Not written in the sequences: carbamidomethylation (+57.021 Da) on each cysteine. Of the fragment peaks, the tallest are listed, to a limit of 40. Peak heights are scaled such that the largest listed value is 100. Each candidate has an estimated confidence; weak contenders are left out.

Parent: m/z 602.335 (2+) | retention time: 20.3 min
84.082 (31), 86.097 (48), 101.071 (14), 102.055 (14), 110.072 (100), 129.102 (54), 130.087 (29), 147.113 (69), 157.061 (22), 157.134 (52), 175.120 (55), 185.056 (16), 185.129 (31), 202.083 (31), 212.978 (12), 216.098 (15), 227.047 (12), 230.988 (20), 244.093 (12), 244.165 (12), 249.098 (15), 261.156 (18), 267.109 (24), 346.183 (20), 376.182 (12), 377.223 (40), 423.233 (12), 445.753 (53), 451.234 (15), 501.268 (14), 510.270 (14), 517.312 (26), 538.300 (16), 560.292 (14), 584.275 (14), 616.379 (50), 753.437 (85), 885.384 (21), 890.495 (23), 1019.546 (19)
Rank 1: AIEHHVQTIR - high, 99%
Backbone bonds with an ion: 6 of 9; Source protein: MICOS complex subunit MIC60-2 (immt-2, Q9XXN2); Observed mass: 1202.655 Da; Order taken from the database: A1-I2, Q7-I9
Fragment matches: 110.072 (imm. H); 753.437 (y6); 175.120 (y1); 445.753 (y7^2); 157.134 (a2); 616.379 (y5); 86.097 (imm. L/I); 377.223 (y6^2); 185.129 (b2); 517.312 (y4); 267.109 (internal EH); 890.495 (y7); 1019.546 (y8); 451.234 (b4); 249.098 (internal EH-H2O); 101.071 (imm. Q); 501.268 (y8-H2O^2); 102.055 (imm. E); 510.270 (y8^2); 423.233 (a4)

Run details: The study's record names Caenorhabditis elegans and Homo sapiens. Proteins were proteolysed with trypsin. Spectra were recorded on Q Exactive HF using HCD fragmentation.